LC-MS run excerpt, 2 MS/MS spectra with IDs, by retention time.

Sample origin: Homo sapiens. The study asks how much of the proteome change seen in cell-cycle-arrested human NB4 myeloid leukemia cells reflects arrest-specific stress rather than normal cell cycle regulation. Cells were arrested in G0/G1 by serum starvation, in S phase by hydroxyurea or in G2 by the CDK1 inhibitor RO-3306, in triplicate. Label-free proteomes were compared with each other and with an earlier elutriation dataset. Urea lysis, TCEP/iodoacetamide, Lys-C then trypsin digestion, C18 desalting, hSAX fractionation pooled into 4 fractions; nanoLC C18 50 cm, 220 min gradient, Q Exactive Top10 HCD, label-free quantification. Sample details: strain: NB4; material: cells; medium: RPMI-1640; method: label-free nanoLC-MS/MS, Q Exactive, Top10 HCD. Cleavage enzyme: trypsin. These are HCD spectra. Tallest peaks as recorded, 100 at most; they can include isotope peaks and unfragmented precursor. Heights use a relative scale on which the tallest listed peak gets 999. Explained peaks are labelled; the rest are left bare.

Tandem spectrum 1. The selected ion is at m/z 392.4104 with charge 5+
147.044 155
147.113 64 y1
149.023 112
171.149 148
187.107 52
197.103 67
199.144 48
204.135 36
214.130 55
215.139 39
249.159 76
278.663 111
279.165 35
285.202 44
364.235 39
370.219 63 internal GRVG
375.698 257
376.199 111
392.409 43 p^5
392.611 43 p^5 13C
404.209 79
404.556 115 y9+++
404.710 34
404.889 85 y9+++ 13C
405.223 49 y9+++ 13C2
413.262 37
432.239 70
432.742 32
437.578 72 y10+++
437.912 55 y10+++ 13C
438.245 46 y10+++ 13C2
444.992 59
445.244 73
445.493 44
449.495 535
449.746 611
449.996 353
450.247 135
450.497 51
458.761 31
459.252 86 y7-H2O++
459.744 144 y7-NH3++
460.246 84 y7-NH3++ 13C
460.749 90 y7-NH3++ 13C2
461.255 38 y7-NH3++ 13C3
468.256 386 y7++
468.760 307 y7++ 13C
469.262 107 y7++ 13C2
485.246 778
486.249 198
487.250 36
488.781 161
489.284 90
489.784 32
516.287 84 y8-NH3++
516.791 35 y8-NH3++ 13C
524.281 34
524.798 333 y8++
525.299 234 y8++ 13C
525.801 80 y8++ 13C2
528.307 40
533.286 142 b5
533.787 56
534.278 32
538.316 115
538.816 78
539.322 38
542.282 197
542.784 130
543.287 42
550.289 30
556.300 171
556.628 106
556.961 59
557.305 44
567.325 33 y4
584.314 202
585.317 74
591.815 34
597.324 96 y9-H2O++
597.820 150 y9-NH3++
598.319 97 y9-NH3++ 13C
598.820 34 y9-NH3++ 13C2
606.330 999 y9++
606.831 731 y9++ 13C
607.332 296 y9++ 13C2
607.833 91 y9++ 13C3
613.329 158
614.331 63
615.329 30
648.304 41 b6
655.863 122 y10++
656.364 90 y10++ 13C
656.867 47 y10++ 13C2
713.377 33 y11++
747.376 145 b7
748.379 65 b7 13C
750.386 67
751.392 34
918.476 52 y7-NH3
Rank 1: YGRVGDVYIPRDRYTK
Match confidence: confident, 99%
Monoisotopic mass: 1957.0170 Da; Precursor mass error: -0.7 ppm; Cleavages seen: 7 of 15; Source protein: Serine/arginine-rich splicing factor 2 (SRSF2, Q01130); Protein positions: 37-52; Order not fixed by the main ion series: Y1-G5, P10-D12, R13-T15

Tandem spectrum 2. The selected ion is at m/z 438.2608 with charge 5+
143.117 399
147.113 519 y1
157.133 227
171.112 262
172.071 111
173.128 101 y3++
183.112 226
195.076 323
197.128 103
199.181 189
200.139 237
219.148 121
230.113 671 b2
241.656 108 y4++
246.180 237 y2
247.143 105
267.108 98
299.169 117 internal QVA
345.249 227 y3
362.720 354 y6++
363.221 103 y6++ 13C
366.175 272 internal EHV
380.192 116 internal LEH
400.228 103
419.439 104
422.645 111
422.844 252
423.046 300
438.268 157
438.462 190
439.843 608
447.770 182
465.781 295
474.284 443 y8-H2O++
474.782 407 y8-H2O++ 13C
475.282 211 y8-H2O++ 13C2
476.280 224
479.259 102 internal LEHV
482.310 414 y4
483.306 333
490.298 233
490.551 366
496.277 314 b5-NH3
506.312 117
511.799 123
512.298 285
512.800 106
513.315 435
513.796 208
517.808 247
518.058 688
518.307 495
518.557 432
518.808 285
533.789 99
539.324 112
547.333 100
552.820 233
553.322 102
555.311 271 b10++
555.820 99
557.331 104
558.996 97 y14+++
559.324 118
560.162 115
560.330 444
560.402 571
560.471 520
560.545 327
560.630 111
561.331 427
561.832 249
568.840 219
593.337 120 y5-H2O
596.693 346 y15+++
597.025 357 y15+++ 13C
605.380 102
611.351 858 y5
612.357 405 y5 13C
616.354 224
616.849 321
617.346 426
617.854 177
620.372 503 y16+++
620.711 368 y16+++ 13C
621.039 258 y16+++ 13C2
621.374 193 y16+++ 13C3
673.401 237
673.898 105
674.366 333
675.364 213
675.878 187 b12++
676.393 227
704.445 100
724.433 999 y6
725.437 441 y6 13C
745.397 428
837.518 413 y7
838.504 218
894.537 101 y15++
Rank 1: TQVAIVRHFGLQILEHVVK
Match confidence: confident, 99%
Monoisotopic mass: 2186.2688 Da; Precursor mass error: -0.5 ppm; Cleavages seen: 12 of 18; Source protein: Exportin-5 (XPO5, Q9HAV4); Protein positions: 58-76; Order not fixed by the main ion series: T1-Q2, V6-G10, L11-Q12